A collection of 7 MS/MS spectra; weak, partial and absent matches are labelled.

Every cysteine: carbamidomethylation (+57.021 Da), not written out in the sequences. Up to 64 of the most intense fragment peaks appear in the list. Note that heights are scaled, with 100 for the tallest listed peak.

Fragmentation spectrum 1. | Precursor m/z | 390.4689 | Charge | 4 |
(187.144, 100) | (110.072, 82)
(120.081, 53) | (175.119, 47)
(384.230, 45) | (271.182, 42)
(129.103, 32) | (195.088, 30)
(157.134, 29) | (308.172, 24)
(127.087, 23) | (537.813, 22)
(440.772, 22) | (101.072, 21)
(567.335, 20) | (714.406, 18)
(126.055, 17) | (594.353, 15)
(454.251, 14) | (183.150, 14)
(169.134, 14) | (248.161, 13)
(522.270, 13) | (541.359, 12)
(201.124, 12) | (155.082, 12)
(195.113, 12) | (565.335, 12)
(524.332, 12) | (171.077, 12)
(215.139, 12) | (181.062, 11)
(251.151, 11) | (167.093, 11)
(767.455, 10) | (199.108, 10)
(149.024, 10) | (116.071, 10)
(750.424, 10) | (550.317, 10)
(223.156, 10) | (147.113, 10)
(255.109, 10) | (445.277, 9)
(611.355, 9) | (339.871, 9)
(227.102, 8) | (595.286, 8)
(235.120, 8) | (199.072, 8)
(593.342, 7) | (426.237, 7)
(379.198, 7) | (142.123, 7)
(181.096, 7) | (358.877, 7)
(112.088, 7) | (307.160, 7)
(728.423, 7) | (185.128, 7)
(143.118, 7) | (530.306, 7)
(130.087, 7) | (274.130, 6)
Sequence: QSGPLGHLPEPLRR isolated at M+2 [55%]; else Q[+0.9840]SGPLGHLPEPLRR isolated at M+1 [35%]
A deamidated peptide is hard to tell from a heavier isotope of the unmodified one.
Assigned peaks under the best match: 175.12 y(1), 541.36 y(4), 271.18 y(4)^2+, 767.46 y(6), 384.23 y(6)^2+, 440.77 y(7)^2+, 339.87 y(8)^3+, 537.81 y(9)^2+, 358.88 y(9)^3+, 594.35 y(10)^2+, 524.33 y(4)-NH3, 750.42 y(6)-NH3, 199.07 b(2)-NH3, 255.11 b(3)-H2O, 522.27 b(6)-H2O, 101.07 a(1), 308.17 int LGH, 593.34 int PEPLR, 110.07 immonium H, 112.09 immonium R-NH3

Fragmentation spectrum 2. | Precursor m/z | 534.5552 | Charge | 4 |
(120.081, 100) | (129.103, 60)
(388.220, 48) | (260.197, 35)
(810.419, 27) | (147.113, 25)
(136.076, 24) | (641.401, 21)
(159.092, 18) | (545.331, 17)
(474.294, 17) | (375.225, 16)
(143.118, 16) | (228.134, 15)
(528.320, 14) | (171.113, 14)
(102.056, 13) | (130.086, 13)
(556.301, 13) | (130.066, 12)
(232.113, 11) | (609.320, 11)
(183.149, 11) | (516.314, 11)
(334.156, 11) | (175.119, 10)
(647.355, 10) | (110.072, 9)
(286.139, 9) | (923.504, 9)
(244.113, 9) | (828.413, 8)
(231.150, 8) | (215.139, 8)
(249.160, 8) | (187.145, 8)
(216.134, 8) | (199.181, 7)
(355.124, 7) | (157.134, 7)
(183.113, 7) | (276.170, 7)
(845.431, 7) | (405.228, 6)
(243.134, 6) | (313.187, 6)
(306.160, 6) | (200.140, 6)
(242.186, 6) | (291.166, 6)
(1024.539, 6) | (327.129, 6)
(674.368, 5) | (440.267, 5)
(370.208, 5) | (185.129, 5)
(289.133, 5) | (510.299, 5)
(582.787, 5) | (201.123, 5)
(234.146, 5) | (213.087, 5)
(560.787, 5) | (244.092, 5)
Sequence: SKLAAGILGGLETIYMKPGSK isolated at M+1 [99%]
Assigned peaks: 147.11 y(1), 234.15 y(2), 291.17 y(3), 388.22 y(4), 516.31 y(5), 647.36 y(6), 810.42 y(7), 923.50 y(8), 1024.54 y(9), 216.13 b(2), 528.32 b(6), 641.40 b(7), 129.10 y(1)-H2O, 130.09 y(1)-NH3, 370.21 y(4)-H2O, 510.30 b(6)-H2O, 228.13 int LGG, 313.19 int LAAG, 102.06 immonium E, 136.08 immonium Y

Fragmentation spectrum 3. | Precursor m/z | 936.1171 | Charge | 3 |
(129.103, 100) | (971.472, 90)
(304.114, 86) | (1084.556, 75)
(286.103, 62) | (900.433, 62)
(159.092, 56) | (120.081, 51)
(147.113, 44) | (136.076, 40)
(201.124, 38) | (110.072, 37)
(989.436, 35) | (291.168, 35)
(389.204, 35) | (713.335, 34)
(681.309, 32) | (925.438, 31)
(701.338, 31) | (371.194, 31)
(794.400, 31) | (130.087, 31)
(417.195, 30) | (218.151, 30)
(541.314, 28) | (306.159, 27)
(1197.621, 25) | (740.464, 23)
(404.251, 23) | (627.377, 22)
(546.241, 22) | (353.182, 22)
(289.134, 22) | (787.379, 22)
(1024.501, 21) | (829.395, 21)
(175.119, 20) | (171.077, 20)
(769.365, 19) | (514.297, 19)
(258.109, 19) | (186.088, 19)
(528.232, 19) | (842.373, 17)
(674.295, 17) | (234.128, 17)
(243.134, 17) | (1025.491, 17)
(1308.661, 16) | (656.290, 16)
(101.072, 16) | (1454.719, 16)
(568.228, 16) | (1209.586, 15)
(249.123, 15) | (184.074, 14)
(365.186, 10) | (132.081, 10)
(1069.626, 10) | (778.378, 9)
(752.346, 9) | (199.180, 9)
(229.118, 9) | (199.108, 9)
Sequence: KNASIILYGDGASN[+0.9840]QGQVFESFNM[+15.9949]AK [55%]; else KNASIILYGDGASNQGQVFESFNM[+15.9949]AK isolated at M+1 [15%]; else KNASIILYGDGASNQ[+0.9840]GQVFESFNM[+15.9949]AK [10%]; else KNASIILYGDGASNQGQ[+0.9840]VFESFNM[+15.9949]AK [5%]
A deamidated peptide is hard to tell from a heavier isotope of the unmodified one.
Assigned peaks under the best match: 147.11 y(1), 218.15 y(2), 365.19 y(3), 713.34 y(6), 842.37 y(7), 989.44 y(8), 701.34 y(12)^2+, 514.30 b(5), 627.38 b(6), 740.46 b(7), 129.10 y(1)-H2O, 130.09 y(1)-NH3, 201.12 y(2)-NH3, 778.38 y(7)-CH4SO, 925.44 y(8)-CH4SO, 1209.59 y(11)-CH4SO, 787.38 b(16)-NH3^2+, 900.43 b(18)-H2O^2+, 101.07 immonium Q, 120.08 immonium F, 136.08 immonium Y

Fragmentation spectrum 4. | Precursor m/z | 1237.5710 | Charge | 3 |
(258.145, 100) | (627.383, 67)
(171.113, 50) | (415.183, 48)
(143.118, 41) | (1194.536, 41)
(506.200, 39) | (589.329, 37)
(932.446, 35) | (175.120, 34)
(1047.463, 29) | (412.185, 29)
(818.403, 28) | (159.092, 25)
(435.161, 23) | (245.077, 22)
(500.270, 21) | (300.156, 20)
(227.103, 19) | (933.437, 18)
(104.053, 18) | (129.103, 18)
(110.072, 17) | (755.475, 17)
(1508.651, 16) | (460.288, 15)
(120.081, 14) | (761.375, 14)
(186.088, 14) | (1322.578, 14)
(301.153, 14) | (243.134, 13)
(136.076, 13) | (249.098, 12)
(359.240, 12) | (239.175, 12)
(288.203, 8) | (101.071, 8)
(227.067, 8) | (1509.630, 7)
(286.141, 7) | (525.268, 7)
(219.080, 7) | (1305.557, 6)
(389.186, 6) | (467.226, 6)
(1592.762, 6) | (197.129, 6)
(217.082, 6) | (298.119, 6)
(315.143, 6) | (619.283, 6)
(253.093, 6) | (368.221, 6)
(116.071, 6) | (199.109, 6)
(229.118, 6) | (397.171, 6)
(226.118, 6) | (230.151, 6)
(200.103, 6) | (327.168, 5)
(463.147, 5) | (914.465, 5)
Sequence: SGIMSEDNGSMVTLHDVLDAQWQFDNGGDETALR isolated at M+2 [55%]; else SGIMSEDN[+0.9840]GSMVTLHDVLDAQWQFDNGGDETALR isolated at M+1 [30%]
A deamidated peptide is hard to tell from a heavier isotope of the unmodified one.
Assigned peaks under the best match: 175.12 y(1), 288.20 y(2), 359.24 y(3), 460.29 y(4), 589.33 y(5), 761.38 y(7), 818.40 y(8), 932.45 y(9), 1047.46 y(10), 1194.54 y(11), 1322.58 y(12), 1508.65 y(13), 258.15 b(3), 389.19 b(4), 1305.56 y(12)-NH3, 230.15 a(3), 143.12 int GI-CO, 171.11 int GI, 200.10 int AQ, 217.08 int SE, 219.08 int MS, 227.07 int ED-H2O, 229.12 int LD, 245.08 int ED, 253.09 int HD, 300.16 int LDA, 315.14 int QW, 463.15 int MSED, 467.23 int TLHD, 101.07 immonium Q, 104.05 immonium M, 110.07 immonium H, 120.08 immonium F, 159.09 immonium W

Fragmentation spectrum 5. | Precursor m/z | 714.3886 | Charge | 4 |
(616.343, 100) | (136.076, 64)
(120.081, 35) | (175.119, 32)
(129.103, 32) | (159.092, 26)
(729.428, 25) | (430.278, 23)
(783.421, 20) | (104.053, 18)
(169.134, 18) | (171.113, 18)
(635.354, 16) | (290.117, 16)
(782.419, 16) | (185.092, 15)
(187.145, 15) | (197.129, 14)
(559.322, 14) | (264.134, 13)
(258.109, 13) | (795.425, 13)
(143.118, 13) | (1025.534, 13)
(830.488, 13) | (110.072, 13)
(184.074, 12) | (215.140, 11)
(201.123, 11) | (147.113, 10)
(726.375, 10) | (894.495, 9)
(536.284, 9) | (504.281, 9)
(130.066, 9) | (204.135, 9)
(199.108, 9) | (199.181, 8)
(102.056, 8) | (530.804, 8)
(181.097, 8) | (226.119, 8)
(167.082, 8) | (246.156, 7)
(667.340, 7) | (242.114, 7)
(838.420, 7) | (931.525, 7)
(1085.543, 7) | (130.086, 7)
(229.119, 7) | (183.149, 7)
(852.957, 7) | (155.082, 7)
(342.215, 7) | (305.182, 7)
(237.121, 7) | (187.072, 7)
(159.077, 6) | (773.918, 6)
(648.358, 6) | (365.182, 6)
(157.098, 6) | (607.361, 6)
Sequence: GLLDHVFKPVVEETASPTTTLGEALAR isolated at M+3 [99%]
Assigned peaks: 175.12 y(1), 246.16 y(2), 430.28 y(4), 559.32 y(5), 616.34 y(6), 729.43 y(7), 931.53 y(9), 171.11 b(2), 536.28 b(5), 635.35 b(6), 782.42 b(7), 504.28 b(9)^2+, 342.22 y(3)-NH3, 773.92 b(14)-H2O^2+, 852.96 b(16)-H2O^2+, 143.12 a(2), 607.36 a(6), 157.10 int SP-CO, 159.08 int AS, 167.08 int SP-H2O, 169.13 int PV-CO, 181.10 int PT-H2O, 185.09 int SP, 187.07 int GE, 187.15 int TL-CO, 197.13 int PV, 199.11 int PT, 201.12 int LD-CO, 215.14 int TL, 229.12 int LD, 258.11 int GEA, 102.06 immonium E, 110.07 immonium H, 120.08 immonium F, 783.42 b(7) iso1

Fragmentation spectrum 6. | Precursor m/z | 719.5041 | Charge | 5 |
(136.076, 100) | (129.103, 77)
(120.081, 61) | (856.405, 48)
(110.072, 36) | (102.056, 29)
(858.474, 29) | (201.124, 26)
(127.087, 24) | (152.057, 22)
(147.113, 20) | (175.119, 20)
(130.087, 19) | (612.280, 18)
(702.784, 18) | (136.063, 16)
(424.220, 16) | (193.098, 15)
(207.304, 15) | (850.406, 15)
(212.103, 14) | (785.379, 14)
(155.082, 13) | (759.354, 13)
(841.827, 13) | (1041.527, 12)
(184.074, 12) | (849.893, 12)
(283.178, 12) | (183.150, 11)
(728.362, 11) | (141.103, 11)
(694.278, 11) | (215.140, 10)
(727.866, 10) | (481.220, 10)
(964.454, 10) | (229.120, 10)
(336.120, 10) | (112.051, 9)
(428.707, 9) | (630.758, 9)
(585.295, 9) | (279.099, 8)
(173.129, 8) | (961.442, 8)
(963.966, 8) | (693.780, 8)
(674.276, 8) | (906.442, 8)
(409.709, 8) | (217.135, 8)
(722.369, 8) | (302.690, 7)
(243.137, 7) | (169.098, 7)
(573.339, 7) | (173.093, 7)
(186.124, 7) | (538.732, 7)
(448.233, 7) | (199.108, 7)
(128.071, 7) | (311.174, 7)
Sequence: GPGVHHNFDDS[+79.9663]DSGYDLEDNGNKGKPFGMGGYK isolated at M+2 [80%]; else GPGVHHNFDDSDS[+79.9663]GYDLEDNGNKGKPFGMGGYK isolated at M+2 [15%]
The peaks do not settle the modification site.
Assigned peaks under the best match: 147.11 y(1), 424.22 y(4), 612.28 y(6), 759.35 y(7), 856.41 y(8), 428.71 y(8)^2+, 1041.53 y(10), 727.87 y(14)^2+, 785.38 y(15)^2+, 849.89 y(16)^2+, 906.44 y(17)^2+, 963.97 y(18)^2+, 155.08 b(2), 212.10 b(3), 311.17 b(4), 448.23 b(5), 585.30 b(6), 961.44 b(9), 481.22 b(9)^2+, 538.73 b(10)^2+, 129.10 y(1)-H2O, 130.09 y(1)-NH3, 630.76 b(12)-H3PO4^2+, 674.28 b(13)-H3PO4^2+, 702.78 b(14)-H3PO4^2+, 841.83 b(16)-H3PO4^2+, 127.09 a(2), 283.18 a(4), 186.12 int KG, 201.12 int DL-CO, 215.14 int LE-CO, 229.12 int DL, 243.14 int LE, 279.10 int YD, 336.12 int GYD, 102.06 immonium E, 110.07 immonium H, 120.08 immonium F, 136.08 immonium Y, 728.36 y(14)^2+ iso1

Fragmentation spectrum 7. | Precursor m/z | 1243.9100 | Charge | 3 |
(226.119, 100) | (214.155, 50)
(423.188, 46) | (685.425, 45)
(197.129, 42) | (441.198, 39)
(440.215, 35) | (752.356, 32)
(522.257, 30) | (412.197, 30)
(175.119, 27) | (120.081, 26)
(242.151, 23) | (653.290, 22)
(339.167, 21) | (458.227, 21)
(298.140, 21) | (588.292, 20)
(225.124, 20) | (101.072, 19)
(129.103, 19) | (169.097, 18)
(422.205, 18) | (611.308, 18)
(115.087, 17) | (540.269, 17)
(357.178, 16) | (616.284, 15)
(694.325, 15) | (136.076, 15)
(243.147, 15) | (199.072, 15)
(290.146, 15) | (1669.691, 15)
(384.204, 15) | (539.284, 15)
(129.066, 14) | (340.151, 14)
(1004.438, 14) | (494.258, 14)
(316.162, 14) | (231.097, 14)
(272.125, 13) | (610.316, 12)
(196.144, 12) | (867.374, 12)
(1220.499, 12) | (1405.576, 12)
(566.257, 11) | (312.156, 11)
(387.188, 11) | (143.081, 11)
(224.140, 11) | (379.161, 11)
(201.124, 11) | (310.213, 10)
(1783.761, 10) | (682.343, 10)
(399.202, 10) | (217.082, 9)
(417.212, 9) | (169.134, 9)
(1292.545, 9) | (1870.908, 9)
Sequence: QIDTVAAEFPAFTNYLYLTYNASEHDVSFEDR isolated at M+3 [45%]; else QIDTVAAEFPAFTN[+0.9840]YLYLTYNASEHDVSFEDR isolated at M+2 [40%]
A deamidated peptide is hard to tell from a heavier isotope of the unmodified one.
Assigned peaks under the best match: 175.12 y(1), 290.15 y(2), 566.26 y(4), 653.29 y(5), 752.36 y(6), 867.37 y(7), 1004.44 y(8), 1220.50 y(10), 1405.58 y(12), 1669.69 y(14), 242.15 b(2), 357.18 b(3), 458.23 b(4), 224.14 b(2)-H2O, 225.12 b(2)-NH3, 339.17 b(3)-H2O, 340.15 b(3)-NH3, 440.22 b(4)-H2O, 441.20 b(4)-NH3, 539.28 b(5)-H2O, 540.27 b(5)-NH3, 610.32 b(6)-H2O, 611.31 b(6)-NH3, 682.34 b(7)-NH3, 101.07 a(1), 214.16 a(2), 115.09 int AA-CO, 143.08 int AA, 169.10 int PA, 199.07 int DT-H2O, 201.12 int TV, 217.08 int DT, 272.13 int AAE, 379.16 int TNY, 387.19 int DTVA, 417.21 int PAFT, 120.08 immonium F, 136.08 immonium Y

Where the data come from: The sample under study is from Neurospora crassa. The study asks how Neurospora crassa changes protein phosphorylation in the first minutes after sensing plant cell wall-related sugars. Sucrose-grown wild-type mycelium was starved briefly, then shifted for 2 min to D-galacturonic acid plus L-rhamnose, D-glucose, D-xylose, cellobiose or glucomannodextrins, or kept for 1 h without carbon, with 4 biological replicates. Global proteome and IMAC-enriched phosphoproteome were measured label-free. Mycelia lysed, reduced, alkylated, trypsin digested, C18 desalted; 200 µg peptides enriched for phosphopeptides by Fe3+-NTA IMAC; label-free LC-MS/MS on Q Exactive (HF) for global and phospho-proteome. Digestion: trypsin.